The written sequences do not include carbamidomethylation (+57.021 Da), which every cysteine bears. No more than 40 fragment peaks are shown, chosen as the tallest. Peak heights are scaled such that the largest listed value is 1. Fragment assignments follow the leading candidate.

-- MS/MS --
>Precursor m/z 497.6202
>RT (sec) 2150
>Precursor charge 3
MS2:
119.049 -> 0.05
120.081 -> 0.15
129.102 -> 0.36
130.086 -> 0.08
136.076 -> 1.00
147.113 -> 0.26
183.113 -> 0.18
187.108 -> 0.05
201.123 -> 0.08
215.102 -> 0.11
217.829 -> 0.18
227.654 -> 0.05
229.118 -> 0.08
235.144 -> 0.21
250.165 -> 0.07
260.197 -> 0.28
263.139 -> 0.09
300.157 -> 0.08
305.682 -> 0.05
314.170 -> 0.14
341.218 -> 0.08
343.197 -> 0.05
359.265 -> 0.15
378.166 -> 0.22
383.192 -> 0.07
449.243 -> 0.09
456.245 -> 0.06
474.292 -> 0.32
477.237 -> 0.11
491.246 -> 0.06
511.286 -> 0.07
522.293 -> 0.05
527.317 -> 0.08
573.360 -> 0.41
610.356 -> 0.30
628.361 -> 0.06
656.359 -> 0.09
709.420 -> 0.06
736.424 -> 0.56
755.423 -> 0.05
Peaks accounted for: {"y1": 147.113, "y2": 260.197, "y3": 359.265, "y4": 474.292, "y5": 573.360, "y6": 736.424, "b3": 343.197, "b5": 527.317, "b6": 656.359, "b7": 755.423, "y1-H2O": 129.102, "y1-NH3": 130.086, "int. VD-CO": 187.108, "int. DL-CO": 201.123, "int. VD": 215.102, "int. DL": 229.118, "int. VY-CO": 235.144, "int. VY": 263.139, "int. DLA": 300.157, "int. LAT(+27.99)": 314.170, "int. YVD": 378.166, "int. VYVD": 477.237, "int. T(+27.99)VYV": 491.246, "imm. Y": 136.076}
Interpretation: VKDLAT(+27.99)VYVDVLK
Estimated confidence: low

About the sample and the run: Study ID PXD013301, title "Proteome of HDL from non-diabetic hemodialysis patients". The sample comes from Homo sapiens. Sample details: material: HDL from plasma; clinical group: healthy control (potential kidney donor). Enzyme used for proteolysis: trypsin. Instrument used: Q Exactive.